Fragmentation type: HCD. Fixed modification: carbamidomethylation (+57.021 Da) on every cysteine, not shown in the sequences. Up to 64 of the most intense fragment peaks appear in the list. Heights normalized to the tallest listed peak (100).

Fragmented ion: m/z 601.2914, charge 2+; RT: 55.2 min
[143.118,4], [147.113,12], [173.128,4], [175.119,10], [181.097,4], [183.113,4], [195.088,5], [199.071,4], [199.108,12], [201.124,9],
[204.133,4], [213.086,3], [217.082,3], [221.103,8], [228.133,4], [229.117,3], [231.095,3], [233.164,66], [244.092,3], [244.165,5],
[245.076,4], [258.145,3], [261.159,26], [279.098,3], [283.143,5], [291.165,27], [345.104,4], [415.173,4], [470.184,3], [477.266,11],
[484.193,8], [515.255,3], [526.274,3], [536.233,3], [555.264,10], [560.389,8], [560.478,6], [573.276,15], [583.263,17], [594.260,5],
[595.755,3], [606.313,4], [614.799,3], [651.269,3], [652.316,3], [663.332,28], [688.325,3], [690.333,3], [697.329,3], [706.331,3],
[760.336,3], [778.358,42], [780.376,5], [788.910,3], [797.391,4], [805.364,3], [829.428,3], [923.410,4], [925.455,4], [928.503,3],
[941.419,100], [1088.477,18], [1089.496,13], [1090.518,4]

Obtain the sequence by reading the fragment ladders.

The precursor has m/z 601.2914 and charge 2+, which gives a neutral mass of 1200.568 Da.

Stepping through the y ions from the C-terminus, beginning from water plus a proton (19.018):
y1 147.113: +128.095 = K
y2 204.133: +57.020 = G
y3 291.165: +87.032 = S
y5 477.266: +186.101 = a gap that could be S + V
y6 606.313: +129.047 = E
y7 663.332: +57.019 = G
y8 778.358: +115.026 = D
y9 941.419: +163.061 = Y
y10 1088.477: +147.058 = F
MH+ - last y ion: 113.10 = L/I

From these steps alone: LFYDGE[186.101]SGK. I and L are not distinguished.

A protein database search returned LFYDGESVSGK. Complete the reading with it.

SV accounts for the 186.101 gap (calc. 186.100).
Calculated mass 1200.566 Da; observed 1200.568 Da.

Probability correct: 0.99
Matched peaks:
m/z 147.113: y1
m/z 204.133: y2
m/z 291.165: y3
m/z 477.266: y5
m/z 606.313: y6
m/z 663.332: y7
m/z 778.358: y8
m/z 941.419: y9
m/z 1088.477: y10
m/z 261.159: b2
m/z 760.336: y8-H2O
m/z 923.410: y9-H2O
m/z 536.233: y10-NH3(2+)
m/z 233.164: a2
m/z 199.071: ES-H2O internal
m/z 217.082: ES internal
m/z 279.098: YD internal